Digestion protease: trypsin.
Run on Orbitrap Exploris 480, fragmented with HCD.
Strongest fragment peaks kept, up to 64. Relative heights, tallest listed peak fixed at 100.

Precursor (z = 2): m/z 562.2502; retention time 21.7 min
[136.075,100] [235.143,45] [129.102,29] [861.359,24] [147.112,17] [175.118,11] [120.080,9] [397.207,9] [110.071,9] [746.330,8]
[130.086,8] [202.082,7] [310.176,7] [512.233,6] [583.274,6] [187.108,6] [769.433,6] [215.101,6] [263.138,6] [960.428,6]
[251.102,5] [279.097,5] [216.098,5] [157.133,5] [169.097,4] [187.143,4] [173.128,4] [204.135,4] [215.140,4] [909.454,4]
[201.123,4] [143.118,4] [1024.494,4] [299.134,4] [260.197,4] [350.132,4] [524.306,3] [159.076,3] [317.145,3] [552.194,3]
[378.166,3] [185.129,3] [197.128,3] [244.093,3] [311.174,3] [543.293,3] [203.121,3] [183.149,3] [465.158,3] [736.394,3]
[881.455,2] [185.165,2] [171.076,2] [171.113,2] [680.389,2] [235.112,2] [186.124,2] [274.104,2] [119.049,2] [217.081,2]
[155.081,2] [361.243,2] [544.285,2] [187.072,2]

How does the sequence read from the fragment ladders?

For precursor m/z 562.2502 and charge 2+: neutral mass 1122.486 Da.

y ladder as read from the C-terminus, with water plus a proton (19.018) as the base:
y1 147.112: +128.094 = K
y2 310.176: +163.064 = Y
y3 397.207: +87.031 = S
y4 512.233: +115.026 = D
y5 583.274: +71.041 = A
y6 746.330: +163.056 = Y
y7 861.359: +115.029 = D
y8 960.428: +99.069 = V
Last y -> MH+ (whole peptide): 163.07 = Y

Start at 1.007 (a proton) and follow the b series from the N-terminus:
b2 263.138: +262.131 = a gap (could be V + Y, in either order)
b3 378.166: +115.028 = D

The matched sequence, YVDYADSYK, has a theoretical mass of 1122.487 Da.

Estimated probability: 0.99
Ions assigned:
| m/z | ion |
|---|---|
| 136.08 | imm Y |
| 235.14 | a(2) |
| 129.10 | y(1)-H2O |
| 861.36 | y(7) |
| 147.11 | y(1) |
| 397.21 | y(3) |
| 746.33 | y(6) |
| 130.09 | y(1)-NH3 |
| 310.18 | y(2) |
| 512.23 | y(4) |
| 583.27 | y(5) |
| 187.11 | int VD-CO |
| 215.10 | int VD |
| 263.14 | b(2) |
| 960.43 | y(8) |
| 251.10 | int SY |
| 279.10 | int DY |
| 350.13 | int DYA |
| 159.08 | int AD-CO |
| 378.17 | b(3) |
| 465.16 | int DYAD |
| 274.10 | int ADS |
| 187.07 | int AD |